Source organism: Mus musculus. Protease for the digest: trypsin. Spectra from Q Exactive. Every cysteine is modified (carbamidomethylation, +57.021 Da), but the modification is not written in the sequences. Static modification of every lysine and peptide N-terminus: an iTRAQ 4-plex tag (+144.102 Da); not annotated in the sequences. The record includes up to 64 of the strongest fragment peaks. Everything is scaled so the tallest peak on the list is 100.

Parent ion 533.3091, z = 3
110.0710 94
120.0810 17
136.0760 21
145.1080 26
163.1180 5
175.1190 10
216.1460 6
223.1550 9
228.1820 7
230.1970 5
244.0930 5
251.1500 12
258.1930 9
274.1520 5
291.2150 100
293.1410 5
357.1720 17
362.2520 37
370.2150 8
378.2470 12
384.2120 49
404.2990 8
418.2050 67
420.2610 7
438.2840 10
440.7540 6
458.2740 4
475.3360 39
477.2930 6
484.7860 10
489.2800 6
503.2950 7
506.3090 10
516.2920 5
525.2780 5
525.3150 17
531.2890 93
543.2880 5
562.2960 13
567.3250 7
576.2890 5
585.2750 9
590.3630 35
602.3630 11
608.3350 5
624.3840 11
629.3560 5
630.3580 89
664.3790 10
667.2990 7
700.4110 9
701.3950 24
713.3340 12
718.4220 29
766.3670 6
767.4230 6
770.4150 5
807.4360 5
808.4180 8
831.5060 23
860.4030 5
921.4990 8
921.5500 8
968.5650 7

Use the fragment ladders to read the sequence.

With m/z 533.3091 and charge 3+, the precursor has a neutral mass of 1596.905 Da.

y series, reading in from the C-terminus, initial value water plus a proton (19.018):
y1 291.2150: +272.1972 = K(+144.10)
y2 362.2520: +71.0370 = A
y3 475.3360: +113.0840 = L/I
y4 590.3630: +115.0270 = D
y5 718.4220: +128.0590 = Q
y6 831.5060: +113.0840 = L/I
y7 968.5650: +137.0590 = H
Difference between MH+ and the last y ion: 629.35 = an unresolved gap

Reading from the N-terminal end, the b series starts at a proton (1.007):
b1 216.1460: +215.1387 = A with the terminal +144.10
b3 418.2050: +202.0590 = perhaps A + M, or D + S (order unknown)
b4 531.2890: +113.0840 = L/I
b5 630.3580: +99.0690 = V
b6 767.4230: +137.0650 = H

The steps fix A(202.0590 Da)LVHLQDLAK, where a mass stands for residues that they leave open. L is written for L/I.

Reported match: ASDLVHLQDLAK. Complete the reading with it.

202.0590 = SD (calculated 202.059)
The peptide's calculated mass is 1596.908 Da.

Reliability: secure
Matched peaks: 110.0710 immonium H, 145.1080 intact tag, 216.1460 b1, 223.1550 int. HL-CO, 244.0930 int. QD, 251.1500 int. HL, 291.2150 y1, 362.2520 y2, 384.2120 b6(2+), 418.2050 b3, 440.7540 b7(2+), 475.3360 y3, 484.7860 y7(2+), 503.2950 a4, 525.3150 y8-H2O(2+), 531.2890 b4, 562.2960 b9(2+), 590.3630 y4, 602.3630 a5, 630.3580 b5, 700.4110 y5-H2O, 701.3950 y5-NH3, 718.4220 y5, 767.4230 b6, 831.5060 y6, 968.5650 y7